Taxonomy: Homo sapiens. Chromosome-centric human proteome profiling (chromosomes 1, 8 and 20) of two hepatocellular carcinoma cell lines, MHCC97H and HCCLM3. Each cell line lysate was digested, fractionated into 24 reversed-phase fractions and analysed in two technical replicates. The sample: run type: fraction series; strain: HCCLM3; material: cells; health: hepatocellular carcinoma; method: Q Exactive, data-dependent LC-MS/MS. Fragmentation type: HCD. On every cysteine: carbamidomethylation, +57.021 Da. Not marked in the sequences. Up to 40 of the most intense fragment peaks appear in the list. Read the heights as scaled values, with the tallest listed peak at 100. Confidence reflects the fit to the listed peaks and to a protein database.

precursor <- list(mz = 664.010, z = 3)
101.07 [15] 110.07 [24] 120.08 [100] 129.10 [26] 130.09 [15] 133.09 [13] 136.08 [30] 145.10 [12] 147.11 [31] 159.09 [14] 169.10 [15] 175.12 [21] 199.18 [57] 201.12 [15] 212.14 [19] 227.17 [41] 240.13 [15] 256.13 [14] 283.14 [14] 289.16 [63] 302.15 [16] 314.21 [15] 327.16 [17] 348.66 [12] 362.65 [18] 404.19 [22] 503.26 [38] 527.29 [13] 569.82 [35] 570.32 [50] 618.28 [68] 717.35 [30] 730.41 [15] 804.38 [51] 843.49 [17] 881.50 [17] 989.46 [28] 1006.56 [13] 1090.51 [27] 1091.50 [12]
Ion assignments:
* 101.07 = Imm-Q
* 120.08 = Imm-F
* 169.10 = internal PA
* 175.12 = y1+
* 199.18 = a2+
* 201.12 = internal LS
* 227.17 = b2+
* 240.13 = internal PAA
* 256.13 = internal SPA
* 289.16 = y3+
* 314.21 = b3+
* 327.16 = internal SPAA
* 404.19 = y4+
* 503.26 = y5+
* 618.28 = y6+
* 717.35 = y7+
* 804.38 = y8+
* 989.46 = y10+
* 1090.51 = y11+
Likeliest peptide: LLSPAASFITGQSVDVDGGR
Probability: 99%
Mods: none
Monoisotopic mass: 1989.0167 Da
Share of listed intensity explained: 61%
Cleavages seen: 11 of 19
Protein: Peroxisomal trans-2-enoyl-CoA reductase (PECR, Q9BY49)
Location: 246-265
Taxon: Homo sapiens
Neutral mass: 1989.008 Da
Residues whose order the peaks leave open: P4-I9, G11-Q12